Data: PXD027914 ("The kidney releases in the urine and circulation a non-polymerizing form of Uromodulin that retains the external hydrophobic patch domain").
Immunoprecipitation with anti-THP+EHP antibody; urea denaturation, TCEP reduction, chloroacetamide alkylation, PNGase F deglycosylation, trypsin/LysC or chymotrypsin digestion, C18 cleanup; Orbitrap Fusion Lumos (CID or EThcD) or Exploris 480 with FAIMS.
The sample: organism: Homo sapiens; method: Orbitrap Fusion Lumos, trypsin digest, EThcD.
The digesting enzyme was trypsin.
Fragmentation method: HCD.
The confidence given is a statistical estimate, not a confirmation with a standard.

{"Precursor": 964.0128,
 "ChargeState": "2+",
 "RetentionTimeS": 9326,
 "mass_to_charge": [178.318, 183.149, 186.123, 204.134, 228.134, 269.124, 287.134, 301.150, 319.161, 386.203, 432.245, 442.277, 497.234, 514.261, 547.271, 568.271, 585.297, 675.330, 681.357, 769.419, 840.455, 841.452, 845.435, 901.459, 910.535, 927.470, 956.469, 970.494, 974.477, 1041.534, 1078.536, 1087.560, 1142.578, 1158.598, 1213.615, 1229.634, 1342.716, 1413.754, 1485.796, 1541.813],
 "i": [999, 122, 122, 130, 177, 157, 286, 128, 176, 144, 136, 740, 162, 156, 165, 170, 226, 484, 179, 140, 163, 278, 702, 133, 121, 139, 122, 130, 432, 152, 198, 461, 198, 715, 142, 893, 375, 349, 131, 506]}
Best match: ATNVGAALAAIEGLGADIDGK, 50% / ATNVGAALAAIEGLGADLDGK, 50%
Measured neutral mass: 1926.011 Da
Identified fragments, taking the likeliest candidate:
- y2-H2O, 186.123
- y2, 204.134
- int VGA, 228.134
- b3-H2O, 269.124
- b3, 287.134
- y3-H2O, 301.150
- y3, 319.161
- b4, 386.203
- y4, 432.245
- b6-NH3, 497.234
- b6, 514.261
- y5, 547.271
- b7-NH3, 568.271
- b7, 585.297
- y7, 675.330
- b8-NH3, 681.357
- b9, 769.419
- b10, 840.455
- y9, 845.435
- y10-H2O, 956.469
- y10, 974.477
- y11, 1087.560
- y12, 1158.598
- y13, 1229.634
- y14, 1342.716
- y15, 1413.754
- y17, 1541.813